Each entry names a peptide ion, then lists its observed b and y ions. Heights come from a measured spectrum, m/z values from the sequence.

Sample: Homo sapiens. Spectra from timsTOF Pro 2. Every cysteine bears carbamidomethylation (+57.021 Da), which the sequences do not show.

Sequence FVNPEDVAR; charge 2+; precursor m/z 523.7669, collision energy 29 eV
246.156   109 = y2;
247.144   90 = b2;
345.224   241 = y3;
361.187   100 = b3;
460.251   264 = y4;
589.294   83 = y5;
686.347   999 = y6;
702.309   115 = b6;
800.390   705 = y7;
801.378   194 = b7;
899.458   19 = y8

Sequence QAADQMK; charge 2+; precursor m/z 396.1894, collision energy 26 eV
278.153   833 = y2;
386.167   999 = b4;
406.212   978 = y3;
645.266   645 = b6;
663.313   583 = y6

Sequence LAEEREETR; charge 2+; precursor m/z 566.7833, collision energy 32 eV
276.167   754 = y2;
405.209   999 = y3;
534.252   979 = y4;
599.315   938 = b5;
857.400   530 = b7;
948.438   958 = y7

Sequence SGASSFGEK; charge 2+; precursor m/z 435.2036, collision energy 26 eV
216.098   540 = b3;
276.155   99 = y2;
333.177   360 = y3;
480.245   396 = y4;
567.277   999 = y5;
654.309   702 = y6;
723.294   90 = b8;
725.346   837 = y7;
782.368   504 = y8

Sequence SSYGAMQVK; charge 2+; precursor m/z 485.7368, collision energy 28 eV
246.181   292 = y2;
374.240   226 = y3;
395.156   104 = b4;
505.280   462 = y4;
576.317   358 = y5;
633.339   999 = y6;
796.402   311 = y7

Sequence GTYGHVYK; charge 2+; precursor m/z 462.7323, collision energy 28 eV
310.176   921 = y2;
379.161   610 = b4;
409.245   324 = y3;
516.220   532 = b5;
546.303   532 = y4;
603.325   869 = y5;
615.289   558 = b6;
766.388   999 = y6;
778.352   493 = b7

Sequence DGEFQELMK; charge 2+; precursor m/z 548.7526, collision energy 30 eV
278.153   158 = y2;
302.098   299 = b3;
391.237   290 = y3;
449.167   226 = b4;
520.280   371 = y4;
577.225   43 = b5;
648.339   999 = y5;
706.268   47 = b6;
795.407   478 = y6;
819.352   209 = b7;
924.450   137 = y7;
950.392   120 = b8;
981.471   243 = y8

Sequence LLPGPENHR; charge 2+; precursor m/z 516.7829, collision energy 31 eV
227.175   186 = b2;
312.178   211 = y2;
381.250   27 = b4;
426.221   227 = y3;
555.263   164 = y4;
652.316   257 = y5;
709.338   999 = y6;
806.390   619 = y7

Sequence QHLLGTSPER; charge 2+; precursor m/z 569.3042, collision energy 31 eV
266.125   565 = b2;
379.209   239 = b3;
488.246   293 = y4;
492.293   380 = b4;
589.294   304 = y5;
646.315   640 = y6;
759.400   999 = y7;
872.484   510 = y8

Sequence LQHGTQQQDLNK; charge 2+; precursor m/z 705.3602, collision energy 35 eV
242.150   340 = b2;
261.156   351 = y2;
374.240   549 = y3;
379.209   285 = b3;
436.230   999 = b4;
489.267   340 = y4;
617.325   692 = y5;
665.337   472 = b6;
745.384   307 = y6;
873.442   220 = y7;
921.454   110 = b8;
1031.512   439 = y9;
1036.481   285 = b9;
1168.571   121 = y10

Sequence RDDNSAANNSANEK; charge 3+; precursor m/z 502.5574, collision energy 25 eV
276.155   592 = y2;
365.659   683 = b7^2+;
387.162   329 = b3;
390.198   644 = y3;
461.235   539 = y4;
501.205   631 = b4;
523.218   342 = b10^2+;
548.267   828 = y5;
560.255   131 = y11^2+;
588.237   789 = b5;
659.274   999 = b6;
662.310   631 = y6;
730.311   329 = b7;
776.353   276 = y7;
847.390   657 = y8

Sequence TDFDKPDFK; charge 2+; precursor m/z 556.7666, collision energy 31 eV
294.181   993 = y2;
364.150   325 = b3;
409.208   186 = y3;
479.177   285 = b4;
506.261   999 = y4;
607.272   197 = b5;
634.356   645 = y5;
749.383   360 = y6;
819.352   314 = b7;
896.451   209 = y7;
966.420   209 = b8;
1011.478   116 = y8

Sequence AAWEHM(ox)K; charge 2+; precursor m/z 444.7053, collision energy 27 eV
294.148   358 = y2;
329.161   149 = b3;
431.207   328 = y3;
560.250   567 = y4;
595.262   686 = b5;
746.329   999 = y5;
817.366   149 = y6

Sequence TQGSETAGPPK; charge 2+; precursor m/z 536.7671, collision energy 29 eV
230.114   611 = b2;
244.166   518 = y2;
287.135   395 = b3;
341.218   381 = y3;
374.167   280 = b4;
398.240   395 = y4;
469.277   431 = y5;
503.210   208 = b5;
570.325   474 = y6;
699.367   302 = y7;
786.399   165 = y8;
843.421   999 = y9;
971.479   79 = y10